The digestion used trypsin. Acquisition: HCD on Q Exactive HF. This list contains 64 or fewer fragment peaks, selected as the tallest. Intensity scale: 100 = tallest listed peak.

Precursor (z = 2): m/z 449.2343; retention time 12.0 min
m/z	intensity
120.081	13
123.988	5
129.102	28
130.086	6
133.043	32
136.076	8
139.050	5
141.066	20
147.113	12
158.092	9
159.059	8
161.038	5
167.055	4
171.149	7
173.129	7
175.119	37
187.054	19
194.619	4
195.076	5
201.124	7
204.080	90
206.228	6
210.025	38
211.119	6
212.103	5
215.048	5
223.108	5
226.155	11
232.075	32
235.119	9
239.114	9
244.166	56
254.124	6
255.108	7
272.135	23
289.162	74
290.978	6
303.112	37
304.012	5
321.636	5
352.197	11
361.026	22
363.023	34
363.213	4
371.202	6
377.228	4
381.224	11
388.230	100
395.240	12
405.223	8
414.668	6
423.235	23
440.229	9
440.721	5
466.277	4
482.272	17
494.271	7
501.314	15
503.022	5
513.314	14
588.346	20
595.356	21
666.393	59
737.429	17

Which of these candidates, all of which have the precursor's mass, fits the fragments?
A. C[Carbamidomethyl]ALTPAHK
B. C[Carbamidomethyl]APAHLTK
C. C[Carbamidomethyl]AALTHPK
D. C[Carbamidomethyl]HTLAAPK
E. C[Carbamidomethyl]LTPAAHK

C = C[Carbamidomethyl]AALTHPK. Looking at matched b and y ions, we get 4 for A, 4 for B, 9 for C, 3 for D and 2 for E.

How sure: confident
Annotation:
| m/z | ion |
|---|---|
| 129.102 | y1-H2O |
| 130.086 | y1-NH3 |
| 133.043 | a1 |
| 147.113 | y1 |
| 204.080 | a2 |
| 226.155 | y2-H2O |
| 232.075 | b2 |
| 244.166 | y2 |
| 303.112 | b3 |
| 352.197 | int(LTH) |
| 363.213 | y3-H2O |
| 381.224 | y3 |
| 423.235 | int(ALTH) |
| 440.229 | p-H2O++ |
| 440.721 | p-NH3++ |
| 482.272 | y4 |
| 595.356 | y5 |
| 666.393 | y6 |
| 737.429 | y7 |